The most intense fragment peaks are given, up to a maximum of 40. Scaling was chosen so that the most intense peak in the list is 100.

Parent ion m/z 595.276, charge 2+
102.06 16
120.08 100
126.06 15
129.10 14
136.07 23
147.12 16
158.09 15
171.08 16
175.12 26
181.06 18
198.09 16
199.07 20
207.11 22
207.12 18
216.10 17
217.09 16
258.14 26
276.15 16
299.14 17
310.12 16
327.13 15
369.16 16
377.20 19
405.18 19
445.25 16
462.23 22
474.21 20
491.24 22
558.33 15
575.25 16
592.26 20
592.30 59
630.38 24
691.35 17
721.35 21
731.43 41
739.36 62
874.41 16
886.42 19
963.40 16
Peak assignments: a1 at 102.06, imm(F) at 120.08, y1-H2O at 129.10, y1 at 147.12, b2-H2O at 199.07, int TN at 216.10, b2 at 217.09, y2-H2O at 258.14, y2 at 276.15, y3 at 377.20, y4-NH3 at 474.21, y4 at 491.24, y5 at 592.30, y6-H2O at 721.35, y6 at 739.36, y7 at 886.42
Top candidate: ESSFFTNTEK 0.99
Chemical formula: C52H76N12O20 | Calculated mass: 1188.5299 Da | Bond coverage: 8 of 9 | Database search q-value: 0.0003 | Protein: Kinesin-like protein KIF15 (Kif15, Q6P9L6) | Organism: Mus musculus

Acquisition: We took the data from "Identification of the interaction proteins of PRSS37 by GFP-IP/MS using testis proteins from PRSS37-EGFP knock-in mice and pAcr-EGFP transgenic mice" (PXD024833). The sample was obtained from Mus musculus. The study seeks interaction partners of the testis serine protease PRSS37. GFP immunoprecipitations from testis lysates of PRSS37-EGFP knock-in heterozygous mice (three) were compared with those from pAcr-EGFP transgenic mice (three), which served as negative controls for nonspecific binding to anti-GFP beads. The sample: material: testis; genotype: PRSS37-EGFP knock-in heterozygous; extract: anti-GFP immunoprecipitation. Proteolysis: trypsin. The instrument was TripleTOF 5600.